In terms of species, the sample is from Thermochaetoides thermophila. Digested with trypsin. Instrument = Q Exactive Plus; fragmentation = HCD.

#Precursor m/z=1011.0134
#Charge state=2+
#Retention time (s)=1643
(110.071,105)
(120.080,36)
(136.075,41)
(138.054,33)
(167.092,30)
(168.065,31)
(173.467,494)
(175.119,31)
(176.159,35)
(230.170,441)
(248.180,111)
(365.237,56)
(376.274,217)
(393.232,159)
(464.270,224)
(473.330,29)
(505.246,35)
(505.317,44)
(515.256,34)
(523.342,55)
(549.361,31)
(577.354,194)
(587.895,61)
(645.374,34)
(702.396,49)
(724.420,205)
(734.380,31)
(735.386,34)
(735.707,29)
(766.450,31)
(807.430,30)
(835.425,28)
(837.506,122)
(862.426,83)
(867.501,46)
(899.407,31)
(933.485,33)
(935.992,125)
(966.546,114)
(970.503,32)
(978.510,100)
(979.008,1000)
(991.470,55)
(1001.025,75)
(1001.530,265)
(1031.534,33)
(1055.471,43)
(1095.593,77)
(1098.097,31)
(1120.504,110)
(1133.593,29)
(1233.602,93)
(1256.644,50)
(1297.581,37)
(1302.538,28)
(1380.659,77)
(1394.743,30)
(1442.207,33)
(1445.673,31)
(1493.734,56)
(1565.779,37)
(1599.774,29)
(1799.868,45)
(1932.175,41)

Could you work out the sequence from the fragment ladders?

The precursor ion (m/z 1011.0134, charge 2+) has a neutral mass of 2020.012 Da.

We read the y series from the C-terminus, starting from water plus a proton (19.018):
y1 376.274: +357.256 = K(+229.16)
y2 505.317: +129.043 = E
y 1055.471: +550.154 = a gap, not read here
y 1297.581: +242.110 = a mass that would fit E + L/I, or N + Q
Whole peptide (MH+) minus the last y ion: 723.44 = a gap, not read here

b ladder from the N-terminus, baseline proton = 1.007:
b1 393.232: +392.225 = Y with the terminal +229.16
b2 464.270: +71.038 = A
b3 577.354: +113.084 = L/I
b4 724.420: +147.066 = F
b5 837.506: +113.086 = L/I
b6 966.546: +129.040 = E
b7 1095.593: +129.047 = E

Joining the ladders at b 1095.593 and y 505.317: 421.12 = a gap, not read here

The steps fix [TMT6plex]-YALFLEE[421.12 Da]EK[TMT6plex], where a mass stands for residues that they leave open. I and L are not distinguished.

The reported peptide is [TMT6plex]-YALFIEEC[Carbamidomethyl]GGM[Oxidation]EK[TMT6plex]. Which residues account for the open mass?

- C[Carbamidomethyl]GGM[Oxidation]: calculated 421.109, observed 421.12
Calculated mass 2020.005 Da; observed 2020.012 Da.

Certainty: 0.99
Fragment annotation: 120.080 Imm-F; 136.075 Imm-Y; 230.170 cleaved tag; 365.237 a1+; 376.274 y1+; 393.232 b1+; 464.270 b2+; 505.317 y2+; 549.361 a3+; 577.354 b3+; 645.374 y4-CH4SO+; 702.396 y5-CH4SO+; 724.420 b4+; 837.506 b5+; 862.426 y6-CH4SO+; 966.546 b6+; 979.008 p-CH4SO++; 991.470 y7-CH4SO+; 1055.471 y7+; 1095.593 b7+; 1120.504 y8-CH4SO+; 1233.602 y9-CH4SO+; 1297.581 y9+; 1380.659 y10-CH4SO+